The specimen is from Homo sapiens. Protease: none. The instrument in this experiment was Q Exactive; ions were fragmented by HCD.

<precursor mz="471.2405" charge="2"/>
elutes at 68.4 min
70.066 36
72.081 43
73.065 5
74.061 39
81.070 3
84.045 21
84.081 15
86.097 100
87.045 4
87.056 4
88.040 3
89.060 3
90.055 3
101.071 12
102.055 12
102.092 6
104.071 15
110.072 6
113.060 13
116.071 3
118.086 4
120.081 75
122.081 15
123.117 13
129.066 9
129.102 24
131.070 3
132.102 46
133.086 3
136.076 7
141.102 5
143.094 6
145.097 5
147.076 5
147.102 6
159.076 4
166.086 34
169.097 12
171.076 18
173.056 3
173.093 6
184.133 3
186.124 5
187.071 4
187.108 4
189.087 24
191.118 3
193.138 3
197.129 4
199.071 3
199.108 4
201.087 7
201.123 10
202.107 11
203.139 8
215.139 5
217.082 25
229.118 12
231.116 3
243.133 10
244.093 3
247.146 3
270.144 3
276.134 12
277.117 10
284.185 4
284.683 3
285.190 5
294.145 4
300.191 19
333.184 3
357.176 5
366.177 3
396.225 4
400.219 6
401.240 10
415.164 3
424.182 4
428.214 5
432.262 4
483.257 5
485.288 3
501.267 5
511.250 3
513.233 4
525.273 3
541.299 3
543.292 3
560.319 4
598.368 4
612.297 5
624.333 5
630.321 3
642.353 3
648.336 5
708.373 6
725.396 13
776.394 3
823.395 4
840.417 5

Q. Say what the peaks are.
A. {"72.081": "Imm-V", "74.061": "a1", "84.045": "Imm-Q-17", "84.081": "Imm-K-17", "88.040": "Imm-D", "101.071": "Imm-Q", "120.081": "Imm-F", "166.086": "y1", "189.087": "a2", "199.071": "b2-18", "217.082": "b2", "276.134": "y2-18", "277.117": "y2-17", "285.190": "internal-GKV", "294.145": "y2", "400.219": "internal-DGKV", "424.182": "y3-17", "432.262": "internal-GKVF", "483.257": "b5-18", "501.267": "b5", "630.321": "b6-18", "648.336": "b6", "708.373": "y6-17", "725.396": "y6", "776.394": "b7", "823.395": "y7-17", "840.417": "y7"}

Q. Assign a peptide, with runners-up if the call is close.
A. TDGKVFQF 0.99

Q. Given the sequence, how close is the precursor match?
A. Referenced to the computed m/z of 471.2400, the error is +1.1 ppm.